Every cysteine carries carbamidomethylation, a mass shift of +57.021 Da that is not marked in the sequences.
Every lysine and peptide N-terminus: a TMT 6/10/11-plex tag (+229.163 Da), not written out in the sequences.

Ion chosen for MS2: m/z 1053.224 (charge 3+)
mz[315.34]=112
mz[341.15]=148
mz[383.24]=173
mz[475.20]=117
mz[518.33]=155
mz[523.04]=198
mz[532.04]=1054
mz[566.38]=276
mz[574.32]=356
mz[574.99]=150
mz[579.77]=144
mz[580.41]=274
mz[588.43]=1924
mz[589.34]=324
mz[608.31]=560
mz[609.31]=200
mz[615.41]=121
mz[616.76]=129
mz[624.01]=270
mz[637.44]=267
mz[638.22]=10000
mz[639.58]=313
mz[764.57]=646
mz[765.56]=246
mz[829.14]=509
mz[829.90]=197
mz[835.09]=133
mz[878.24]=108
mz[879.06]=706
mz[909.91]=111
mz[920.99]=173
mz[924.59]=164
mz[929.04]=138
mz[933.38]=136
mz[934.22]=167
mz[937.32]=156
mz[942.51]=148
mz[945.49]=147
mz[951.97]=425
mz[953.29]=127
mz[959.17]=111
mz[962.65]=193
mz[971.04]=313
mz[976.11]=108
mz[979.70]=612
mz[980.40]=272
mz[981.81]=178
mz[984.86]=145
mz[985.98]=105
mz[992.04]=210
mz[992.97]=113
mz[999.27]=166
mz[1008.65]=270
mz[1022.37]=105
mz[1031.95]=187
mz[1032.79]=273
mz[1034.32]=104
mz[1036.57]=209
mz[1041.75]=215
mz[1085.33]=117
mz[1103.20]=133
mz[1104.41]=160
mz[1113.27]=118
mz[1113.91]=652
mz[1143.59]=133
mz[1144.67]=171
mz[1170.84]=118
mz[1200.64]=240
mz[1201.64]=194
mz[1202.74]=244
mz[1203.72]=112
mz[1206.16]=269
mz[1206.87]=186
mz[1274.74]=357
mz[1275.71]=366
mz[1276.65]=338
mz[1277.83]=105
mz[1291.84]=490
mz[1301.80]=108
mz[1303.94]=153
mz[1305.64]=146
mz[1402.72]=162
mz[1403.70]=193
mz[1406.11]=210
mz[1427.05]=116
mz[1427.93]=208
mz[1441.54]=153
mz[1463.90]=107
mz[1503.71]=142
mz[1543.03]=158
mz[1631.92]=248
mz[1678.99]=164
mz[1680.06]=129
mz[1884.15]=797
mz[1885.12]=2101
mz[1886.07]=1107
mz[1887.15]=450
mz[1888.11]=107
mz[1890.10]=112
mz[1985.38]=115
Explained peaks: 1200.64 is y13, 1884.15 is y20, 608.31 is b4, 532.04 is b8 2+, 588.43 is b9 2+ +L, 1274.74 is b10 +V, 638.22 is b10 2+, 764.57 is b13 2+ +PGV, 829.14 is b14 2+ +E, 979.70 is b17 2+ +VTT, 580.41 is a4, 609.31 is b4 isotope, 1201.64 is y13 isotope
Putative peptide: LAGHPENNLVPGVEVTTGPLGQGISNAVGM [0.90]
Elemental formula: C134[13C]4H226N37[15N]O44S; Bond coverage: 7 of 29; Organism: Paratrimastix pyriformis; Precursor neutral mass: 3156.650 Da; Specificity: one end was not made by the enzyme

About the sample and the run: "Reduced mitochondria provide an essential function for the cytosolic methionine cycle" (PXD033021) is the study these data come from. Sample source (organism): Paratrimastix pyriformis. Sample details: material: cells; tmt channels: differential centrifugation subcellular fractions (LOPIT). The digest was prepared with trypsin. Acquired on Orbitrap Fusion with CID. The fragment scans are low resolution (about ±0.5 m/z).